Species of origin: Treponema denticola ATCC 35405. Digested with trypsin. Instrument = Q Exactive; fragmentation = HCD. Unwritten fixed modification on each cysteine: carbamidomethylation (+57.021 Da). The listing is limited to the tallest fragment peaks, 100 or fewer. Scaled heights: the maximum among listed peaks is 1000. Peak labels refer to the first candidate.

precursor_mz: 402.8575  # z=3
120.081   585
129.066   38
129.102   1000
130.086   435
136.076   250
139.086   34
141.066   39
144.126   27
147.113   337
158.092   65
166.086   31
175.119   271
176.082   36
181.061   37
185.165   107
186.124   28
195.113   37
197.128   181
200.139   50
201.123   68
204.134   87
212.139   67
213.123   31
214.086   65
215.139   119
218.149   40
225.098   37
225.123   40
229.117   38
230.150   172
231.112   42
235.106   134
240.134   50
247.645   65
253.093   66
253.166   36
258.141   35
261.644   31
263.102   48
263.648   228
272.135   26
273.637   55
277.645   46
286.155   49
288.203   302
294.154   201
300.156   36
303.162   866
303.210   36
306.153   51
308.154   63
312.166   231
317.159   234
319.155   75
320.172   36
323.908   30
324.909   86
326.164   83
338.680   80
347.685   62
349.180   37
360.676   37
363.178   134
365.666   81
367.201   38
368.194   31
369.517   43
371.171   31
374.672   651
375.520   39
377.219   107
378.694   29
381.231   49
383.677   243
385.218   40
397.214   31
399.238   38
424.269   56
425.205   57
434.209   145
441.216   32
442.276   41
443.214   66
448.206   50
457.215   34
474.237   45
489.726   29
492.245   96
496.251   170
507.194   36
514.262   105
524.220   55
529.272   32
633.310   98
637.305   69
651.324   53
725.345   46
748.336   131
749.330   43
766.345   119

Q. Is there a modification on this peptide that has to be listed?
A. Yes, it is modified: oxidation on M8.

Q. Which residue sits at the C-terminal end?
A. Residue: lysine (K).

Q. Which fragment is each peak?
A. y1-H2O 129.102; b6-H2O++ 374.672; immonium F 120.081; y1-NH3 130.086; y1 147.113; b6++ 383.677; b5-H2O++ 317.159; y2-CH4SO 230.150; b4-H2O 496.251; b6-H2O 748.336; a2 215.139; b6 766.345; y3-CH4SO 377.219; b4 514.262; b5-H2O 633.310; y4-CH4SO 492.245; b5++ 326.164; internal-RDHD 524.220; b5 651.324; b7-H2O++ 448.206; b3-H2O 381.231; b6-NH3 749.330; b2-H2O 225.123; internal-LRD 385.218; b3 399.238; b7++ 457.215; y3 441.216

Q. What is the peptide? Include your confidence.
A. ELRDHDFM(ox)K
How sure: 99%

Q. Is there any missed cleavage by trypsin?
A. 1 altogether: after R3.

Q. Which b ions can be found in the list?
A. b3, b4, b5, b6 and b7.